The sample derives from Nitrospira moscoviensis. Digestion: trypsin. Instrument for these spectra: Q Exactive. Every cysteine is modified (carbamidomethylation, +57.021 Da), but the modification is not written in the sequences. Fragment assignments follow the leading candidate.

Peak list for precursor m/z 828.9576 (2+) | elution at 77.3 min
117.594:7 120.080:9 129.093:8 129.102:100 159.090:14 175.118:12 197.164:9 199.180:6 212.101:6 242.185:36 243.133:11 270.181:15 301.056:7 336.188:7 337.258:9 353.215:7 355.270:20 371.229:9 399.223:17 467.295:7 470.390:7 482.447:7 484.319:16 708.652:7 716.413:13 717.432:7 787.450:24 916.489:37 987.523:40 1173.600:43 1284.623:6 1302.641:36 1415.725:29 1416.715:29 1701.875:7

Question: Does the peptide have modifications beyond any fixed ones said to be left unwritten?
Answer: No, none to report.

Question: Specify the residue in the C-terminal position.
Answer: R (arginine).

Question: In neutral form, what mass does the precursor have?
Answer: 1655.901 Da, where the mass equals 2 times (m/z − 1.00728).

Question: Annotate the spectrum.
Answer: y1 at 175.12, y6 at 716.41, y7 at 787.45, y8 at 916.49, y9 at 987.52, y11 at 1302.64, y12 at 1415.73, b2 at 242.19, b3 at 355.27, b4 at 484.32, b10 at 1173.60, y11-H2O at 1284.62, b3-H2O at 337.26, b4-NH3 at 467.30, internal IE at 243.13, internal KIE-H2O at 353.22, internal KIE at 371.23, Imm-W at 159.09

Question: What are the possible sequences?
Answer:
  LKIEWAEATMPVLR | secure

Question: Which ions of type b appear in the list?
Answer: b2, b3, b4 and b10.

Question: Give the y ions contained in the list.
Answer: y1, y6, y7, y8, y9, y11 and y12.